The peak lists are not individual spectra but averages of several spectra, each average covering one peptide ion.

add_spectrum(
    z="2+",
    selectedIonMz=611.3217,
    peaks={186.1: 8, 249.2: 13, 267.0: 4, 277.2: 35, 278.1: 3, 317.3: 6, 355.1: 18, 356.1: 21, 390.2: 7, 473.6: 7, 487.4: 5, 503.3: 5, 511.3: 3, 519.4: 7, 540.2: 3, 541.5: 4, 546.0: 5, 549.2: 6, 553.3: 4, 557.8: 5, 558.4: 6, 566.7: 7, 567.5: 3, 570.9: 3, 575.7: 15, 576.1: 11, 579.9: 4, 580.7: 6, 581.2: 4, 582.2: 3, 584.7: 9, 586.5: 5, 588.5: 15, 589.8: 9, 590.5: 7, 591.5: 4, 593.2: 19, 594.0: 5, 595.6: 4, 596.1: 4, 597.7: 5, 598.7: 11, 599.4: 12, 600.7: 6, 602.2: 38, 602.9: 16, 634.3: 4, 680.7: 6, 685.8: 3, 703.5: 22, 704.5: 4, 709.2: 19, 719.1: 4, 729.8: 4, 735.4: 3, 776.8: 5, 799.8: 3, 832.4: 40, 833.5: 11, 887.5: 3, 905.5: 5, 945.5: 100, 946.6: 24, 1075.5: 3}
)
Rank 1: FEIEDTGIGLK, very strong
From protein: Peroxide stress-activated histidine kinase mak2 (mak2, O14002) | Residues the ladder does not order: F1-E2, G7-I8, G9-L10
Annotated peaks: y9 (945.5), y8 (832.4), p-18(2+) (602.2), b2 (277.2), y9 isotope (946.6), y7 (703.5), y6 (588.5), a2 (249.2), y8 isotope (833.5), b3 (390.2), b4 (519.4), y3 (317.3), y5 (487.4), b8 (905.5), b5 (634.3), y7 isotope (704.5), b6 (735.4), b10 (1075.5), b8-18 (887.5)

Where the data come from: The specimen is from Schizosaccharomyces pombe. Fragmentation: CID. MS2 resolution: low (0.5 m/z tolerance).